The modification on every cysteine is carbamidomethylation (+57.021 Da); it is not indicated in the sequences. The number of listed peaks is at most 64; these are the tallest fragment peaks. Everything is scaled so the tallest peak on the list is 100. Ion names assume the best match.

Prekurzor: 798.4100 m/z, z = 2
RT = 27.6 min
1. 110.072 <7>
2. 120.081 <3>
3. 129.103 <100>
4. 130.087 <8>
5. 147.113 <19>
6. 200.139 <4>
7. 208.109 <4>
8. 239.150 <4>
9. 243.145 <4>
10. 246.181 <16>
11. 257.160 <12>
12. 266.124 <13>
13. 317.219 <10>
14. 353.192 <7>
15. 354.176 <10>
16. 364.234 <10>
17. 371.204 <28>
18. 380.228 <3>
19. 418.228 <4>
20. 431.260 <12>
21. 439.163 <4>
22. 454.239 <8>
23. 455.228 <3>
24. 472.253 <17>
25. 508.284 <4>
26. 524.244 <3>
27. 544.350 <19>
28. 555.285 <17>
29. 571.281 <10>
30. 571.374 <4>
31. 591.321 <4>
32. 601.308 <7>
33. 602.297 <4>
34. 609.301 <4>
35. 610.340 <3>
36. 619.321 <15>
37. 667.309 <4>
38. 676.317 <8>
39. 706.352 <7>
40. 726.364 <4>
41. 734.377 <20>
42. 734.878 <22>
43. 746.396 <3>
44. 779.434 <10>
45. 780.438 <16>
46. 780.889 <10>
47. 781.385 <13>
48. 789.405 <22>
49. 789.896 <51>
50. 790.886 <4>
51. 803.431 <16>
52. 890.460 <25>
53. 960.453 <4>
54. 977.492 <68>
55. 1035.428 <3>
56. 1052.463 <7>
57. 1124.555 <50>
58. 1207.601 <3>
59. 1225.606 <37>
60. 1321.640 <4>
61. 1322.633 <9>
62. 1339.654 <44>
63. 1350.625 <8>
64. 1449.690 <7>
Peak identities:
* 147.11 = y1 +K
* 246.18 = y2 +V
* 317.22 = y3 +A
* 431.26 = y4 +N
* 544.35 = y5 +L
* 746.40 = y7 +SD
* 803.43 = y8 +G
* 890.46 = y9 +S
* 977.49 = y10 +S
* 1124.56 = y11 +F
* 1225.61 = y12 +T
* 1339.65 = y13 +N
* 734.38 = y14++ +K
* 257.16 = b3 +GAK
* 371.20 = b4 +N
* 472.25 = b5 +T
* 619.32 = b6 +F
* 706.35 = b7 +S
* 1052.46 = b11
* 1350.63 = b14 +LNA
* 1449.69 = b15 +V
* 129.10 = y1-H2O
* 130.09 = y1-NH3
* 960.45 = y10-NH3
* 1207.60 = y12-H2O
* 1321.64 = y13-H2O
* 1322.63 = y13-NH3
* 239.15 = b3-H2O
* 353.19 = b4-H2O
* 354.18 = b4-NH3
* 454.24 = b5-H2O
* 455.23 = b5-NH3
* 601.31 = b6-H2O
* 602.30 = b6-NH3
* 1035.43 = b11-NH3
* 667.31 = b14-NH3++
* 789.41 = prec-H2O++
* 789.90 = prec-NH3++
* 200.14 = int. AK
* 243.15 = int. KN
* 120.08 = F immonium
* 734.88 = y14++ 13C
Match: GAKNTFSSGSDLNAVK
Certainty: secure
PTMs: none | Share of listed intensity explained: 82% | From protein: Ethylmalonyl-CoA decarboxylase (ECHDC1, Q9NTX5) | Observed mass: 1594.805 Da

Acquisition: Sample organism: Homo sapiens. The digesting enzyme was trypsin. Fragmentation: HCD.